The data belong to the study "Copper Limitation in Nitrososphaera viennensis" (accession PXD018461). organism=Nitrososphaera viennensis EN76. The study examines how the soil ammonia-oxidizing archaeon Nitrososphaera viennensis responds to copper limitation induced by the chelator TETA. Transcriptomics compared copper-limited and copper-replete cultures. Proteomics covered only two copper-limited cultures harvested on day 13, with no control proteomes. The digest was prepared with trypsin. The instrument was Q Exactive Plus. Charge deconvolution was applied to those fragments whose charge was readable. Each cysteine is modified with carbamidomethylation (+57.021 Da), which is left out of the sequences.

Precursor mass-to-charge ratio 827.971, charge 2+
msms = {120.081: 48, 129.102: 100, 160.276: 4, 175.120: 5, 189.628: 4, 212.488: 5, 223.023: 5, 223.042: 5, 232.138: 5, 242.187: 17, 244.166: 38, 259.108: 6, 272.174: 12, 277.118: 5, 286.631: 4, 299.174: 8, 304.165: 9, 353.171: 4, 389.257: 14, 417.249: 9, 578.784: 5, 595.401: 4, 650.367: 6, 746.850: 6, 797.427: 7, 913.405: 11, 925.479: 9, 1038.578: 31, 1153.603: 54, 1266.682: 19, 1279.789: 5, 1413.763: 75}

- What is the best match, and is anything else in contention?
  IKFIDLQFTGLFGR
P(correct): 99%

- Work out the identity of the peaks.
  120.081	immonium F
175.120	y1
232.138	y2
242.187	b2
389.257	b3
650.367	y6
797.427	y7
925.479	y8
1038.578	y9
1153.603	y10
1266.682	y11
1413.763	y12

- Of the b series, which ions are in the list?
  b2 and b3.

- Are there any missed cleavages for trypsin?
  The number of missed sites is 1: after K2.

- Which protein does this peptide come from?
  Glutamate--ammonia ligase (glnA2, A0A060HLL2), residues 29 to 42.

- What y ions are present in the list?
  y1, y2, y6, y7, y8, y9, y10, y11 and y12.